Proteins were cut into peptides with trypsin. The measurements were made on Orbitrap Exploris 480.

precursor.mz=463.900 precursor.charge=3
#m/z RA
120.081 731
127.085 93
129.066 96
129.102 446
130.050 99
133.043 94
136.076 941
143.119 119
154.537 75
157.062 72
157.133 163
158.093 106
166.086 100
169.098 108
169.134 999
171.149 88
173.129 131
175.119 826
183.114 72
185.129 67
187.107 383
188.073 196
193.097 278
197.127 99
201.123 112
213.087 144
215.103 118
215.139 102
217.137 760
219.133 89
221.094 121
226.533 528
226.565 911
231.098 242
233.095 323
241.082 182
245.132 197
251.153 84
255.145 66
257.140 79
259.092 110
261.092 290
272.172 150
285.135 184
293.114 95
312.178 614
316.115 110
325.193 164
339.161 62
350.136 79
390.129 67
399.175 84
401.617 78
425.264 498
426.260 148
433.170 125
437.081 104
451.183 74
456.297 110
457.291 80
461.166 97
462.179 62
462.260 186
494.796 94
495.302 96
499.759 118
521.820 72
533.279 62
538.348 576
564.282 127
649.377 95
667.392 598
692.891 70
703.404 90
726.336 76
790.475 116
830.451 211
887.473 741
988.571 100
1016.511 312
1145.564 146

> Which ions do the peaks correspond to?
Imm-Y: 136.076
y1-NH3: 158.093
y1: 175.119
a2: 217.137
b2: 245.132
y2: 312.178
EEG internal: 316.115
y5-H2O²⁺: 325.193
EGY internal: 350.136
y3: 425.264
y8-H2O²⁺: 499.759
y4: 538.348
y9-H2O²⁺: 564.282
y5-H2O: 649.377
y5: 667.392
y6: 830.451
y7: 887.473
y8: 1016.511
y9: 1145.564

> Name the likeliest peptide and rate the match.
IMEEGYELIHR 0.99

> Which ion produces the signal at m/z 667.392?
Ion y5 is the peak at m/z 667.392: the last 5 residues (ELIHR), charge 1+.